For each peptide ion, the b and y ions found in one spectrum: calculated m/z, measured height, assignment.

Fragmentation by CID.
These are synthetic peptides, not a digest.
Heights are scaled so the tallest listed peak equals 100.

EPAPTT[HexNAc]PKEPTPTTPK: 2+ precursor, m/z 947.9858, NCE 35
345.213	3	y(3)
496.240	1	b(5)
543.314	22	y(5)
644.361	1	y(6)
676.833	2	b(11)^2
700.369	7	y(11)^2
725.359	8	b(12)^2
741.414	45	y(7)
750.893	3	y(12)^2
775.883	3	b(13)^2
799.420	96	y(13)^2
800.367	16	b(6)
826.407	6	b(14)^2
834.938	36	y(14)^2
870.457	19	y(8)
874.933	5	b(15)^2
883.465	100	y(15)^2
897.420	10	b(7)
998.552	4	y(9)
1025.515	6	b(8)
1095.604	69	y(10)
1154.558	11	b(9)
1352.658	3	b(11)
1399.731	4	y(11)
1449.711	6	b(12)
1500.779	2	y(12)
1550.758	1	b(13)
1597.832	10	y(13)
1651.806	4	b(14)
1668.869	3	y(14)

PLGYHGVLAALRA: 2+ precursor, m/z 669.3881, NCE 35
211.144	3	b(2)
246.156	4	y(2)
268.166	8	b(3)
359.240	11	y(3)
385.748	2	y(8)^2
430.277	9	y(4)
431.229	10	b(4)
454.277	16	y(9)^2
454.753	7	b(9)^2
490.272	2	b(10)^2
501.314	15	y(5)
535.809	6	y(10)^2
546.814	11	b(11)^2
564.320	28	y(11)^2
568.288	34	b(5)
614.398	28	y(6)
620.862	21	y(12)^2
624.864	100	b(12)^2
625.309	68	b(6)
713.467	12	y(7)
724.378	13	b(7)
770.488	80	y(8)
837.462	8	b(8)
907.547	53	y(9)
908.499	27	b(9)
979.536	7	b(10)
1070.611	4	y(10)
1092.620	7	b(11)
1127.632	18	y(11)
1240.716	1	y(12)

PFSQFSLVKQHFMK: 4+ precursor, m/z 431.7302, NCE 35
147.113	4	y(1)
213.114	2	y(3)^2
230.785	2	y(5)^3
245.128	10	b(2)
278.153	4	y(2)
281.644	6	y(4)^2
306.506	5	y(7)^3
332.160	5	b(3)
344.200	10	y(8)^3
345.673	4	y(5)^2
373.211	22	y(9)^3
409.721	23	y(6)^2
425.222	14	y(3)
459.255	48	y(7)^2
460.219	52	b(4)
464.920	4	y(11)^3
482.922	11	b(12)^3
493.931	33	y(12)^3
515.797	42	y(8)^2
517.787	9	b(9)^2
526.603	4	b(13)^3
542.954	34	y(13)^3
559.313	100	y(9)^2
562.281	8	y(4)
581.816	3	b(10)^2
607.287	17	b(5)
632.847	30	y(10)^2
650.346	6	b(11)^2
690.339	5	y(5)
694.320	5	b(6)
696.876	4	y(11)^2
740.392	5	y(12)^2
789.400	2	b(13)^2
818.434	3	y(6)